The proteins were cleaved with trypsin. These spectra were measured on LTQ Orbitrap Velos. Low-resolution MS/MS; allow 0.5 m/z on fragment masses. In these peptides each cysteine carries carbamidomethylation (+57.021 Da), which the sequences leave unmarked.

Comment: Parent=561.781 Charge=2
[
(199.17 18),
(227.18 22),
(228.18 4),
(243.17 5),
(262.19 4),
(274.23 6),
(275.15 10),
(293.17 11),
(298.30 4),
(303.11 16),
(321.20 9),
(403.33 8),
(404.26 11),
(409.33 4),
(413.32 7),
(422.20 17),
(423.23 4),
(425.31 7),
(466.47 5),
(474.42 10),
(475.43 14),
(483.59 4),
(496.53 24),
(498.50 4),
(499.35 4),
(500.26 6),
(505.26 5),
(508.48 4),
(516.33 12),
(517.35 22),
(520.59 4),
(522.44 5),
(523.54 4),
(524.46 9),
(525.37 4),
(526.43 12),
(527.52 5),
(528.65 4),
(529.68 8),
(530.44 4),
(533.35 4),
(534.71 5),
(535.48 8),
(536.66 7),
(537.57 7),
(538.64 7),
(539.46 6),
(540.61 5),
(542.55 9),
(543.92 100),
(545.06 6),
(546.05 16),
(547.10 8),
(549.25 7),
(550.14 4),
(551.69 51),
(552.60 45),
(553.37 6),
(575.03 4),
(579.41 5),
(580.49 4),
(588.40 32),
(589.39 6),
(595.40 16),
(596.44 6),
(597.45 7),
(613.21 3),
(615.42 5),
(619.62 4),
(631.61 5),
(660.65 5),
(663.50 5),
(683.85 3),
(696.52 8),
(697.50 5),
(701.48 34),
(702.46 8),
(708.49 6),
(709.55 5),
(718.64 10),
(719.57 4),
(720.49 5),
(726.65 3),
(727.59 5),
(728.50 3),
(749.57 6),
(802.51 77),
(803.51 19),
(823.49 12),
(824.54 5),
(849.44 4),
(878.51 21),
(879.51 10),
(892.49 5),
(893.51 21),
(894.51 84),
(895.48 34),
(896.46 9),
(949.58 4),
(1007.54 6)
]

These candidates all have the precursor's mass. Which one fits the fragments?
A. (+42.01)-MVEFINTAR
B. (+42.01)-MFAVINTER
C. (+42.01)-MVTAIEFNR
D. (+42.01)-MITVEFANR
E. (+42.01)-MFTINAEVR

The answer is (+42.01)-MFTINAEVR, option E. Matched ions (b and y): 4 for A, 5 for B, 4 for C, 2 for D and 13 for E.

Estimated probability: 99%
Interpreted peaks: y2 274.23 | y3 403.33 | y4 474.42 | y5 588.40 | y6 701.48 | y7 802.51 | y8 949.58 | y8++ 475.43 | b2 321.20 | b3 422.20 | b6 720.49 | b7 849.44 | b2-H2O 303.11 | b3-H2O 404.26 | b4-H2O 517.35 | a2 293.17 | b3 13C 423.23 | y5 13C 589.39 | y7 13C 803.51